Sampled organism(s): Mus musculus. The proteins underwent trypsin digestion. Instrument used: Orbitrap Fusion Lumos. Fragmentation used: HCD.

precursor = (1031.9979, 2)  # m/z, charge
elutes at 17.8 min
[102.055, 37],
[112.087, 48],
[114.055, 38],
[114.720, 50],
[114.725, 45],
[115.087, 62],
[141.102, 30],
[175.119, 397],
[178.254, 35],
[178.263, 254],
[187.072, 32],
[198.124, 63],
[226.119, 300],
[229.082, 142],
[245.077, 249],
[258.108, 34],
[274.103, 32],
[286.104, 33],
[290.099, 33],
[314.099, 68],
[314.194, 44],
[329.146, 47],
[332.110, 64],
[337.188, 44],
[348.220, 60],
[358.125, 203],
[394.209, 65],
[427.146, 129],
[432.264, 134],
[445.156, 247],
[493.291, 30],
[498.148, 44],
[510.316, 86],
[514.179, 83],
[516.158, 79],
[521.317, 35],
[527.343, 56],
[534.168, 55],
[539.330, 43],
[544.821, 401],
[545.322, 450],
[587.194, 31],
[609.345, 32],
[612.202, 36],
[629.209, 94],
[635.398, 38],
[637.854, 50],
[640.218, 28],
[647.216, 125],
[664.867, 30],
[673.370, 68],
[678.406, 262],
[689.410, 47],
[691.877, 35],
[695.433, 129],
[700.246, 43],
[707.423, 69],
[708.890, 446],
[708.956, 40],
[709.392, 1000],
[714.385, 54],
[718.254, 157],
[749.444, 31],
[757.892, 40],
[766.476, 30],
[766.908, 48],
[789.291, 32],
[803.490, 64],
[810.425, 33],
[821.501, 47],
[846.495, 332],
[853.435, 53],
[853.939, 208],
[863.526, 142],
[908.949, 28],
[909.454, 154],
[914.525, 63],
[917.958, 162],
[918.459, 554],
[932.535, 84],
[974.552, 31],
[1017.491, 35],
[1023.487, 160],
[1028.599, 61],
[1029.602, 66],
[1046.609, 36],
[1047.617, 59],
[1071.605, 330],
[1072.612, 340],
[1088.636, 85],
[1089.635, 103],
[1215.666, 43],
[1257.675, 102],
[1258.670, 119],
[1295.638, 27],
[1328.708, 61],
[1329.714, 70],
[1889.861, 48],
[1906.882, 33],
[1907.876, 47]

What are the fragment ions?
175.119 y1+
527.343 y4+
695.433 y6+
766.476 y7+
863.526 y8+
1088.636 y10+
544.821 y10++
609.345 y11++
637.854 y12++
673.370 y13++
708.890 y14++
853.435 y17++
917.958 y18++
114.055 b1+
229.082 b2+
358.125 b3+
445.156 b4+
647.216 b6+
718.254 b7+
789.291 b8+
314.194 y2-NH3+
510.316 y4-NH3+
678.406 y6-NH3+
749.444 y7-NH3+
846.495 y8-NH3+
974.552 y9-NH3+
1071.605 y10-NH3+
1257.675 y12-NH3+
1328.708 y13-NH3+
757.892 y15-NH3++
908.949 y18-H2O++
427.146 b4-H2O+
514.179 b5-H2O+
629.209 b6-H2O+
700.246 b7-H2O+
1023.487 precursor-NH3++
187.072 internal-DA
198.124 internal-PQ-CO
226.119 internal-PQ
245.077 internal-DE
258.108 internal-DAA
274.103 internal-SDA
290.099 internal-SSD
314.099 internal-DES-H2O
329.146 internal-AAGE
332.110 internal-DES
337.188 internal-PAPA
394.209 internal-PQPA
521.317 internal-PAPVR
102.055 imm. E
112.087 imm. R-NH3
545.322 y10++ M+1
1072.612 y10-NH3+ M+1
1089.635 y10+ M+1
1258.670 y12-NH3+ M+1
1329.714 y13-NH3+ M+1

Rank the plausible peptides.
1. (+42.01)-ADESSDAAGEPQPAPAPVRR | very high, 99%